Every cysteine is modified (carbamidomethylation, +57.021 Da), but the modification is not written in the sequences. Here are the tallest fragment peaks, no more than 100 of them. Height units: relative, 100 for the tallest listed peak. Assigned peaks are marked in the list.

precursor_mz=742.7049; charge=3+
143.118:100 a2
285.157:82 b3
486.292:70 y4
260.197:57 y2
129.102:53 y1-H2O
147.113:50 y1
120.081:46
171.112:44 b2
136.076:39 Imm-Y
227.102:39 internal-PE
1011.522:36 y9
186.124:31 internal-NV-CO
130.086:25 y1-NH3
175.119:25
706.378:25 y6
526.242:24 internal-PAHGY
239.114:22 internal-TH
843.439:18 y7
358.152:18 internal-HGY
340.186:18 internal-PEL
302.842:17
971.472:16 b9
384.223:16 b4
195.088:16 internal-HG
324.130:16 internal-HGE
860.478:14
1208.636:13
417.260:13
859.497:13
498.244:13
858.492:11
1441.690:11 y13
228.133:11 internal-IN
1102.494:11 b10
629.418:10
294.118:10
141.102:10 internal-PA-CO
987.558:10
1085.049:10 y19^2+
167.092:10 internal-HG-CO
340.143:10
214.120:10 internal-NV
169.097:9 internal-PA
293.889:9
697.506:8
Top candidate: GINVYTHGEMLPAHGYPELK
Conf.: 99%
Alternative assignments: n/a
Molecular formula: C101H152N26O29S | Theoretical neutral mass: 2225.0939 Da | Precursor mass error: -0.5 ppm | Backbone bonds with an ion: 13 of 19 | Taxon: Proteus mirabilis | Neutral mass: 2225.093 Da

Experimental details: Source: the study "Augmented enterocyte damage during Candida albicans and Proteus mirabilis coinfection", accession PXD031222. Organisms in this study: Candida albicans and Proteus mirabilis HI4320. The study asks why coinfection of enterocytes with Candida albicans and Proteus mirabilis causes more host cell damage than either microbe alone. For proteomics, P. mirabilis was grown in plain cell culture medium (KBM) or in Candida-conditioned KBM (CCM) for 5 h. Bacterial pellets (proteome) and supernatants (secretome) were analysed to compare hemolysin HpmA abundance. Sample conditions: strain: HI4320; medium: KBM cell culture medium; treatment: none (unconditioned medium); time: 5 h. Protease: trypsin. Tandem mass spectra were obtained on Q Exactive HF.